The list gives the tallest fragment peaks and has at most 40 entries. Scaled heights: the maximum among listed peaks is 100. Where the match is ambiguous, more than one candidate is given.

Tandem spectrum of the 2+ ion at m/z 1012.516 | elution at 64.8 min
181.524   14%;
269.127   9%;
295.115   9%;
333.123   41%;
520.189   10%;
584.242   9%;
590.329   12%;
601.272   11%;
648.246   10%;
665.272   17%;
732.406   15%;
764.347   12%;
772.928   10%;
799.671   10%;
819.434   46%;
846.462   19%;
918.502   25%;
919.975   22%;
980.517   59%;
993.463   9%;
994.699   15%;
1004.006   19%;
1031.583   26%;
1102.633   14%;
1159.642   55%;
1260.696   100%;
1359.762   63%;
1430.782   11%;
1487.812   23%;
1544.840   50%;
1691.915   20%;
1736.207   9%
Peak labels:
590.329: y5
732.406: y7 +AA
819.434: y8 +S
918.502: y9 +V
1031.583: y10 +L
1102.633: y11 +A
1159.642: y12 +G
1260.696: y13 +T
1359.762: y14 +V
1430.782: y15 +A
1487.812: y16 +G
1544.840: y17 +G
772.928: y17^2+
1691.915: y18 +F
846.462: y18^2+
919.975: y19^2+ +M(+15.99)
333.123: b3 +NAM(+15.99)
665.272: b7
764.347: b8 +V
993.463: b11 +TGA
269.127: b3-CH4SO
520.189: b5-NH3
601.272: b7-CH4SO
648.246: b7-NH3
980.517: p-CH4SO^2+
1004.006: p-NH3^2+
Proposed sequence: NAM(+15.99)FGGAVTGALVSAASNNKK, probability 99%
Theoretical neutral mass: 2023.0157 Da
Protein: Outer envelope pore protein 16, chloroplastic (OEP16, Q41050)
Position in protein: 102-122
Protein's organism: Pisum sativum
Residues whose order the peaks leave open: N1-A2, S17-K21

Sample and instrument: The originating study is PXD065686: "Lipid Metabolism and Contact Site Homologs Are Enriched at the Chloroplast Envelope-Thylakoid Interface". Taxon: Lathyrus oleraceus. The sample: material: chloroplast membrane fraction; extract: sucrose gradient membrane fraction, in-gel tryptic digest. Cleavage enzyme: trypsin. Spectra were acquired on Orbitrap Eclipse.